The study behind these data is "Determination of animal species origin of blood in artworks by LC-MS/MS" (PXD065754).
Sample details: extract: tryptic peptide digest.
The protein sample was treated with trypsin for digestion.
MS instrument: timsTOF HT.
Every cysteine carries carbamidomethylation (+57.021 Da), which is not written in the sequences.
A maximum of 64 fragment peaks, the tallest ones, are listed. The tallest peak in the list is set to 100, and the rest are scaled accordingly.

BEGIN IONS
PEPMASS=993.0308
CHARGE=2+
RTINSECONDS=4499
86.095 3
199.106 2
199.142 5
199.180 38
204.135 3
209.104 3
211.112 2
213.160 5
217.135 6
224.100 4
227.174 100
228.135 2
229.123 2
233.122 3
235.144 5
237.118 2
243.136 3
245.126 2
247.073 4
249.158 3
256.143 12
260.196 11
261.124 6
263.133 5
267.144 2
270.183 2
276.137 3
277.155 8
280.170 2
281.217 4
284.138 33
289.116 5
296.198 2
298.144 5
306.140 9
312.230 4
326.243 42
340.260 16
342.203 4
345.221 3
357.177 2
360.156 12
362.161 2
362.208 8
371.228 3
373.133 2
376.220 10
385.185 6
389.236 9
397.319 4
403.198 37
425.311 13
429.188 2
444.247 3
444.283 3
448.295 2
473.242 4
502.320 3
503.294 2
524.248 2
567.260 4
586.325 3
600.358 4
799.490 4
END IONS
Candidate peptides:
- ILLMDLNEEDPTVLELK (0.90)
Molecular formula: C88H149N19O30S
Intensity explained: 41%
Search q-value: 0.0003
Identified fragments: y(2) 260.196; y(3) 389.236; y(4) 502.320; y(7) 799.490; b(2) 227.174; b(3) 340.260; b(5) 586.325; y(3)-H2O 371.228; a(2) 199.180; internal VLE 342.203; internal LNE 357.177; internal LMD 360.156; internal NEE 373.133; internal LLMD 473.242; imm L/I 86.095